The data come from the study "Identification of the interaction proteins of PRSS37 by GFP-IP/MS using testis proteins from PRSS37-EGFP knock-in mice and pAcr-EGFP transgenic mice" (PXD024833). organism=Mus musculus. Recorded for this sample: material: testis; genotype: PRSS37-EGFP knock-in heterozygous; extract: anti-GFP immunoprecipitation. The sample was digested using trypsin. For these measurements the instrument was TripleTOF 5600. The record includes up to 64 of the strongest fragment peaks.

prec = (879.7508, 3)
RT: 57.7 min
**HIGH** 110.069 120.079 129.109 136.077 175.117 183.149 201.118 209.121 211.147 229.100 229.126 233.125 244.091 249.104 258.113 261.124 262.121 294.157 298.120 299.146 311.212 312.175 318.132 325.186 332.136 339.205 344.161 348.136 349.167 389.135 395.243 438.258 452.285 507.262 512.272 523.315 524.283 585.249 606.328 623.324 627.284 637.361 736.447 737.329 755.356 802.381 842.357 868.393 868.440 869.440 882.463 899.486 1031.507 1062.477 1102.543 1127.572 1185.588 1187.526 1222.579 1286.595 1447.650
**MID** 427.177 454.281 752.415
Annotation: 110.069 (Imm-H), 136.077 (Imm-Y), 175.117 (y1), 183.149 (a2), 211.147 (b2), 312.175 (y2), 339.205 (int PLQ), 452.285 (b4), 523.315 (b5), 524.283 (int PLQAN), 627.284 (y5), 637.361 (b6), 736.447 (b7), 737.329 (y6-H2O), 755.356 (y6), 868.440 (y7), 882.463 (b8-NH3), 899.486 (b8), 1031.507 (y8), 1102.543 (y9), 1127.572 (b10)
Assignment: LPLQANVYPMC(cam)TM(ox)AYIQDAEHR
Estimated confidence: tentative
Could also be: LPLQANVYPM(ox)C(cam)TMAYIQDAEHR (tentative)
Too few site-determining ions to place the modification firmly.
Protein's organism: Mus musculus